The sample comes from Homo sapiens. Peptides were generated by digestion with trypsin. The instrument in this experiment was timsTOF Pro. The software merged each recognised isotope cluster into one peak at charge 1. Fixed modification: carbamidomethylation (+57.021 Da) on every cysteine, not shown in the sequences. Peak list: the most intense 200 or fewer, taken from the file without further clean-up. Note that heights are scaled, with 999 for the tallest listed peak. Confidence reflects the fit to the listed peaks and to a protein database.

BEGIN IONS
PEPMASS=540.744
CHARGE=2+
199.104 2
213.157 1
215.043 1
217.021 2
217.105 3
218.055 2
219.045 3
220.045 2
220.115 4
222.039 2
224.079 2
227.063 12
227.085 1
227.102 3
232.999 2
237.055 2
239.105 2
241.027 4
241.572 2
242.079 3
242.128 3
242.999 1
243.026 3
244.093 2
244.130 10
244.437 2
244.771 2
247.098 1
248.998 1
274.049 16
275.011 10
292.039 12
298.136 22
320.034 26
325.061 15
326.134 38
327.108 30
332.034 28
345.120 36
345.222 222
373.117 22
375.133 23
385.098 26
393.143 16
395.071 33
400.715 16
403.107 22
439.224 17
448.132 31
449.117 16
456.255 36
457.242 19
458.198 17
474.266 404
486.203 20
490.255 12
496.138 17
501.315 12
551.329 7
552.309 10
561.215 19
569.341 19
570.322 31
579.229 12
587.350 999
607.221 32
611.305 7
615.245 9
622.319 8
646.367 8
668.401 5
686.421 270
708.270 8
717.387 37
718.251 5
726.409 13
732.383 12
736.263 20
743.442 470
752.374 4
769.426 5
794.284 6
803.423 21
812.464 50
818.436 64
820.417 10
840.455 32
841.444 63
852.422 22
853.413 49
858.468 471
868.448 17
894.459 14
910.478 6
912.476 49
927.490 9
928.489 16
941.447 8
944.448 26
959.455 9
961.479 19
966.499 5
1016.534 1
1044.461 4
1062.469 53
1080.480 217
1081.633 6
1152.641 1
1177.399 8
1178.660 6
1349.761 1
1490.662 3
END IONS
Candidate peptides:
* M(ox)AGEMAEGLR (0.40)
* MAGEM(ox)AEGLR (0.20)
Neutral mass: 1079.473 Da
Fragment assignments for the first candidate: 474.266 [y4], 345.222 [y3], 1080.480 [parent], 456.255 [y4-H2O], 607.221 [b6], 736.263 [b7], 457.242 [y4-NH3], 579.229 [a6], 708.270 [a7], 718.251 [b7-H2O]